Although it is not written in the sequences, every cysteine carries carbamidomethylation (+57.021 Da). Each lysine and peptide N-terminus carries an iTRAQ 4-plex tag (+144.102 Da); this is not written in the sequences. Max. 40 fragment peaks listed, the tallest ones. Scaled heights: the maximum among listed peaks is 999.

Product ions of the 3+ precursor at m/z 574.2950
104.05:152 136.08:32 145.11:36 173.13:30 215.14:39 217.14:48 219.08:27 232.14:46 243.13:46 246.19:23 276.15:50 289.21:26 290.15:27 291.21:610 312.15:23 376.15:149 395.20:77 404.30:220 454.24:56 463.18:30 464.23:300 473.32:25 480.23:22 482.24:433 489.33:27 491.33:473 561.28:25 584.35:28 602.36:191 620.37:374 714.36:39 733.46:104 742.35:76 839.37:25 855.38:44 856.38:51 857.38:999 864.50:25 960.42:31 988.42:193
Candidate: SYSPYDMLESIK
Est. probability: 0.99
Also possible: -
Calculated mass: 1719.8633 Da; Precursor mass error: -0.1 ppm; Matched intensity: 92%; Cleavages seen: 10 of 11; Species: Mus musculus; Precursor neutral mass: 1719.863 Da
Peak annotations: 104.05 (Imm-M) | 136.08 (Imm-Y) | 145.11 (tag ion) | 215.14 (internal-LE-CO) | 232.14 (b1) | 243.13 (internal-LE) | 291.21 (y1) | 376.15 (internal-PYD) | 395.20 (b2) | 404.30 (y2) | 454.24 (a3) | 463.18 (internal-SPYD) | 464.23 (b3-H2O) | 473.32 (y3-H2O) | 482.24 (b3) | 491.33 (y3) | 561.28 (b4-H2O) | 602.36 (y4-H2O) | 620.37 (y4) | 714.36 (a5) | 733.46 (y5) | 742.35 (b5) | 839.37 (b6-H2O) | 857.38 (b6) | 864.50 (y6) | 960.42 (a7) | 988.42 (b7)

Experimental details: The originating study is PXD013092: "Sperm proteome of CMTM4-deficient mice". Organism of origin: Mus musculus. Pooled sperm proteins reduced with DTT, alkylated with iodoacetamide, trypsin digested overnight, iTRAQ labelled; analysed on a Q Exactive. Sample details: material: sperm; itraq mix: Cmtm4 knockout and wild type. Digested with trypsin. MS used: Q Exactive.